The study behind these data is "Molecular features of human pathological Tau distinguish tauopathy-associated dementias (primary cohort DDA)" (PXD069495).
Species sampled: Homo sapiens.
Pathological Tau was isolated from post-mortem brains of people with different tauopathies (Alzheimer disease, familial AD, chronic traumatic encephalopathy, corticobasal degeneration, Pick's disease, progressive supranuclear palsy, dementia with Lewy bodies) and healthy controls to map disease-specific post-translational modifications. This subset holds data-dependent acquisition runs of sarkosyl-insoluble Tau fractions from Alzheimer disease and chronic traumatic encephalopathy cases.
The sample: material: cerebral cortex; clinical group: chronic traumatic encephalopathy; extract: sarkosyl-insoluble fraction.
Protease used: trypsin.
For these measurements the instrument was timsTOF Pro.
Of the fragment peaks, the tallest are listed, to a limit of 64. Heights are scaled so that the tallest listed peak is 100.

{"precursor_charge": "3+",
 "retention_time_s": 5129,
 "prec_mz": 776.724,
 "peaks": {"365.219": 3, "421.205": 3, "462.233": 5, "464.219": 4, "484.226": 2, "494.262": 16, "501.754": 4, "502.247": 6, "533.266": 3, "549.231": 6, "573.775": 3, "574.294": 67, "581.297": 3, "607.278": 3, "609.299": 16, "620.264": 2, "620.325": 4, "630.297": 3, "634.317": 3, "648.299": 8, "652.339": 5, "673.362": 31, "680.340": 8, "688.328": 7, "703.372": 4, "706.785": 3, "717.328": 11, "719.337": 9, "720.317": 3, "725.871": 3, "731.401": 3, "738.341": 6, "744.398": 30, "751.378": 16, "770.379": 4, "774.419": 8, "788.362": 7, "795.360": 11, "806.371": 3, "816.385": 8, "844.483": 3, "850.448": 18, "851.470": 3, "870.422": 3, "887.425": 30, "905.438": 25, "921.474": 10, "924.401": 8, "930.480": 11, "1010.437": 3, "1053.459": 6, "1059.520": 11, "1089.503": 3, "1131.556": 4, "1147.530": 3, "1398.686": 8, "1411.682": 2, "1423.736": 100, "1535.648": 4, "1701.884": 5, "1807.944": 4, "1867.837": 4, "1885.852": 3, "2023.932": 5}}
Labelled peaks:
| m/z | ion |
|---|---|
| 574.294 | y5 |
| 673.362 | y6 +V |
| 744.398 | y7 +A |
| 930.480 | y8 +W |
| 1059.520 | y9 +E |
| 1423.736 | y13 |
| 549.231 | b5 |
| 648.299 | b6 +V |
| 719.337 | b7 +A |
| 806.371 | b8 +S |
| 905.438 | b9 +V |
| 1398.686 | b14 |
| 703.372 | y13-H2O++ |
| 788.362 | b8-H2O |
| 887.425 | b9-H2O |
| 365.219 | int. PPVA |
| 494.262 | int. PPVAE |
| 680.340 | int. PPVAEW |
Candidates:
1. AQSFDVASVPPVAEWAVPQSSR | 90%
Calculated monoisotopic mass: 2327.1546 Da
Share of listed intensity explained: 61%
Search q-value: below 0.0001
From protein: Intersectin-1 (ITSN1, Q15811)
Residues whose order the peaks leave open: A1-D5, P10-A13, P18-R22